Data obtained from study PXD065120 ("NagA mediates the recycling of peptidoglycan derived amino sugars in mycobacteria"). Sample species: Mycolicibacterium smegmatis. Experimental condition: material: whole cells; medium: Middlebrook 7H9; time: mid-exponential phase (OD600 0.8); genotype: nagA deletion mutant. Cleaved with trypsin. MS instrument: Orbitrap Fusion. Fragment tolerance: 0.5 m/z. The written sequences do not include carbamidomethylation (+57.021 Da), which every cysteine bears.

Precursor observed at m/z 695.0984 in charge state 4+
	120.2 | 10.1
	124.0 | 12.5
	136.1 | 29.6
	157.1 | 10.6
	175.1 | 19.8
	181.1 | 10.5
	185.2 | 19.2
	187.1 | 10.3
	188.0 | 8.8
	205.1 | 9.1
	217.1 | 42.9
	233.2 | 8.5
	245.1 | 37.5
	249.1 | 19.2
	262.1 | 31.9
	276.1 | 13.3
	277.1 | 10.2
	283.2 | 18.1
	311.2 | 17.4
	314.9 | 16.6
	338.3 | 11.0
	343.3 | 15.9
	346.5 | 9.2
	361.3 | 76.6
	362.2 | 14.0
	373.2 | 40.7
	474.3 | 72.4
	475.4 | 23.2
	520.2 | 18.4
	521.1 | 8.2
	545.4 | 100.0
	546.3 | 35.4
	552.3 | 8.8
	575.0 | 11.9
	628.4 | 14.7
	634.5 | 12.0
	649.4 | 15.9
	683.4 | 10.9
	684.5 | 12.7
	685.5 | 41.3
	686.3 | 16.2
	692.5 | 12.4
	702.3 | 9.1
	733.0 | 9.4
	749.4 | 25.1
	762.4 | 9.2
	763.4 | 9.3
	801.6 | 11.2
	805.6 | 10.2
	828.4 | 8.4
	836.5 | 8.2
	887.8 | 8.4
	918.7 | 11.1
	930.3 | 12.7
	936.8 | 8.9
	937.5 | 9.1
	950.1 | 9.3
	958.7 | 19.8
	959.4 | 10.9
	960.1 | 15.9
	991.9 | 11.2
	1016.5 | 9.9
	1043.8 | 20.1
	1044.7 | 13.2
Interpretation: DEQFYLFGLGHHISVDGLGM[+15.9949]ALVSR, 0.99
Monoisotopic mass: 2776.3643 Da | Intensity explained: 57% | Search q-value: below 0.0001 | Observed mass: 2776.364 Da | Order taken from the database: D1-E2, F7-G17
Annotation:
imm(F) 120.2
imm(Y) 136.1
y1-H2O 157.1
y1 175.1
y3^2 181.1
a2 217.1
b2 245.1
y2 262.1
y3 361.3
y3 13C 362.2
b3 373.2
y4 474.3
y4 13C 475.4
b4 520.2
b4 13C 521.1
y5 545.4
y5 13C 546.3
b5 683.4
y6 692.5
y7 749.4
b17^2 958.7
y19^2 991.9
b19^2 1043.8